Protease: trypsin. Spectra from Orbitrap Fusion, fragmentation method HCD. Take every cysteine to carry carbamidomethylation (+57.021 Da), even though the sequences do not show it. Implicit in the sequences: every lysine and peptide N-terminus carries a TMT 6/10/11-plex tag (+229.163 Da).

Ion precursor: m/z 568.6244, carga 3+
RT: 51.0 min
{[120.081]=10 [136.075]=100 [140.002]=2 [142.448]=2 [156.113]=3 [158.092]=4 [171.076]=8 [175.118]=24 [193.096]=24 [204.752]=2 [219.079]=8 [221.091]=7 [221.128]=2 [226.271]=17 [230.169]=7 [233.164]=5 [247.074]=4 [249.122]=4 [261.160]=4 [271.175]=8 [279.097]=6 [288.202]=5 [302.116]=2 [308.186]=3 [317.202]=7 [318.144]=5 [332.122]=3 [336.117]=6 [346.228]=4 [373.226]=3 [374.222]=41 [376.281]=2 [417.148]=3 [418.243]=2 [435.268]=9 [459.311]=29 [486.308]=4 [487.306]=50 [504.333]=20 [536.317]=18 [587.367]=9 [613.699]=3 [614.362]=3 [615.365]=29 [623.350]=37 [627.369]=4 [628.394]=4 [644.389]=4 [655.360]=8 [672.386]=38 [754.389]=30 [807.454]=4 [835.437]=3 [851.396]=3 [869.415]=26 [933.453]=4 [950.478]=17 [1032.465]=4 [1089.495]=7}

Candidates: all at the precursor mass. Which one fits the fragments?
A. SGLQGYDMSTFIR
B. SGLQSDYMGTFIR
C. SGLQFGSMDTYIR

(A)

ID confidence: 99%
Fragment ions: [(120.081, "imm F"), (136.075, "imm Y"), (158.092, "y1-NH3"), (175.118, "y1"), (193.096, "int. GY-CO"), (219.079, "int. MS"), (221.091, "int. GY"), (221.128, "int. TF-CO"), (230.169, "cleaved tag"), (233.164, "int. FI-CO"), (247.074, "int. DM"), (249.122, "int. TF"), (261.160, "int. FI"), (271.175, "y2-NH3"), (279.097, "int. YD"), (288.202, "y2"), (317.202, "b1"), (336.117, "int. GYD"), (346.228, "a2"), (374.222, "b2"), (418.243, "y3-NH3"), (435.268, "y3"), (459.311, "a3"), (487.306, "b3"), (536.317, "y4"), (587.367, "a4"), (615.365, "b4"), (623.350, "y5"), (644.389, "a5"), (655.360, "b5-NH3"), (672.386, "b5"), (754.389, "y6"), (869.415, "y7"), (933.453, "b7-NH3"), (950.478, "b7"), (1089.495, "y9")]